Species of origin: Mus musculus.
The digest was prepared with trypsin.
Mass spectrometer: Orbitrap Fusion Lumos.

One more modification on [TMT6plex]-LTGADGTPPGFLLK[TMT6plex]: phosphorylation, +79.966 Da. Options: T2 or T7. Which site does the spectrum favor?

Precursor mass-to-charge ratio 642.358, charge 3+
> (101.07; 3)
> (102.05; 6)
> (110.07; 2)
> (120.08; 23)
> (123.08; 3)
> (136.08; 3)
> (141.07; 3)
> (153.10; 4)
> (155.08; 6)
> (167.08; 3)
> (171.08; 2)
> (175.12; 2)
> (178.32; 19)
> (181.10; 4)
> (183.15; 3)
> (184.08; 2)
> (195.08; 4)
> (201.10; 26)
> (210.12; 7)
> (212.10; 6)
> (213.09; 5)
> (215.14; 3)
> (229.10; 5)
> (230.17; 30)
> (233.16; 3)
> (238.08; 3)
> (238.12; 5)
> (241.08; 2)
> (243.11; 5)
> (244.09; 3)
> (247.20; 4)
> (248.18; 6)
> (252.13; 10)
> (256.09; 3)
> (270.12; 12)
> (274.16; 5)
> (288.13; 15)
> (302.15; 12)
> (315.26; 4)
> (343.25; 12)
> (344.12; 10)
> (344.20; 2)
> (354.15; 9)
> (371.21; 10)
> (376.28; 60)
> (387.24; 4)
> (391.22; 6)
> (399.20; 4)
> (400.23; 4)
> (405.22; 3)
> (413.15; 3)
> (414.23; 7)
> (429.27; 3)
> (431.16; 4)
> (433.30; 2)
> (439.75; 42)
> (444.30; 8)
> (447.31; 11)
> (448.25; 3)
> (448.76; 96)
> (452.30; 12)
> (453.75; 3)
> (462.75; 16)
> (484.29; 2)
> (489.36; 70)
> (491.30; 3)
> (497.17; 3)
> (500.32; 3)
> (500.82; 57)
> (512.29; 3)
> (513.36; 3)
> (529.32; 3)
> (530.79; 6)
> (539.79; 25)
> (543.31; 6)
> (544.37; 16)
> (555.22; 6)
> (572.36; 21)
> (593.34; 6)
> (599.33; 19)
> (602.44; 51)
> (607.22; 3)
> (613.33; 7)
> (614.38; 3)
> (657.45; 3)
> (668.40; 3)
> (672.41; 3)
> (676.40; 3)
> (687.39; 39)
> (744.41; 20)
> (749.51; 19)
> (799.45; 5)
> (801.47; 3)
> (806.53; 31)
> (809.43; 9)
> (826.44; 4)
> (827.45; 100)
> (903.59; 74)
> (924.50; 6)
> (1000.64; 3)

T7, not T2, is consistent with b4 at 572.36, b5 at 687.39 and b6 at 744.41. The site of modification is T7; the peptide is [TMT6plex]-LTGADGT[Phospho]PPGFLLK[TMT6plex].

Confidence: 0.99
What each peak is: imm F at 120.08, int. PG at 155.08, whole tag at 230.17, int. GAD at 244.09, int. PPG at 252.13, int. PGF at 302.15, a1 at 315.26, b1 at 343.25, y1 at 376.28, int. PPGF at 399.20, b2 at 444.30, y6++ at 452.30, y2 at 489.36, y7++ at 500.82, int. PPGFL at 512.29, a4 at 544.37, b4 at 572.36, y3 at 602.44, b5 at 687.39, b6 at 744.41, y4 at 749.51, y5 at 806.53, b7-H3PO4 at 827.45, y6 at 903.59, b8-H3PO4 at 924.50, y7 at 1000.64